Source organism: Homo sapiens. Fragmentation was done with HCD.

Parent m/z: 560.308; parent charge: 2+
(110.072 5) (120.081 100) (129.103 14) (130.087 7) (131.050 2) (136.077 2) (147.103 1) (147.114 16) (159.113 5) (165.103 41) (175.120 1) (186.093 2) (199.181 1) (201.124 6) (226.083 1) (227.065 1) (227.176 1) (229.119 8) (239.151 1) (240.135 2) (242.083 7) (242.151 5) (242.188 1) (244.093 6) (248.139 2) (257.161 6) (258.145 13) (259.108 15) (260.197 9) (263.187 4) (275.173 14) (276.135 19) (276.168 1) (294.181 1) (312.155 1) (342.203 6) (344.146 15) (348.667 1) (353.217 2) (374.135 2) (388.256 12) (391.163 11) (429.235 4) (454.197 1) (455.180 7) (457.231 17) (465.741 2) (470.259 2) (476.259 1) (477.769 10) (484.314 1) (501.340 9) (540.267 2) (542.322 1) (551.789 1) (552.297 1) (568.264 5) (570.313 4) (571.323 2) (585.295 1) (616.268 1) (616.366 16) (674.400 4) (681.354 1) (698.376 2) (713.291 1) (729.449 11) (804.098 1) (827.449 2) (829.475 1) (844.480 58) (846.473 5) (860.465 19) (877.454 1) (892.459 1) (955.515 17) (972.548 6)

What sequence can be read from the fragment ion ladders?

A neutral mass of 1118.601 Da follows from the precursor at m/z 560.308 with charge 2+.

y-ion ladder, read starting at the C-terminus, from H2O plus a proton (19.018):
y1 147.114: +128.096 = K
y2 275.173: +128.059 = Q
y3 388.256: +113.083 = L/I
y4 501.340: +113.084 = L/I
y5 616.366: +115.026 = D
y6 729.449: +113.083 = L/I
y7 844.480: +115.031 = D
y8 972.548: +128.068 = Q
Taking the last y ion from MH+ leaves 147.06 = F

b series read N-terminus first; origin at a proton (1.007):
b2 276.135: +275.128 = a gap (could be F + Q, or K + M(+15.99), in either order)
b3 391.163: +115.028 = D

For the matched peptide, FQDIDLLQK, the calculated mass is 1118.597 Da. The steps do not tell L from I, so the letters chosen there are not shown by the ladders.

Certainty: confident
Annotation:
F immonium 120.081
y1-18 129.103
y1-17 130.087
y1 147.114
internal-LL-28 199.181
internal-DI-28 201.124
internal-LL 227.176
internal-DI 229.119
internal-LQ 242.151
internal-QD 244.093
a2 248.139
y2-18 257.161
y2-17 258.145
b2-17 259.108
y2 275.173
b2 276.135
internal-IDL 342.203
internal-DID 344.146
b3-17 374.135
y3 388.256
b3 391.163
internal-DIDL 457.231
y8-18(2+) 477.769
y4-17 484.314
y4 501.340
prec-17(2+) 551.789
y5 616.366
y6 729.449
y7-17 827.449
y7 844.480
y8-17 955.515
y8 972.548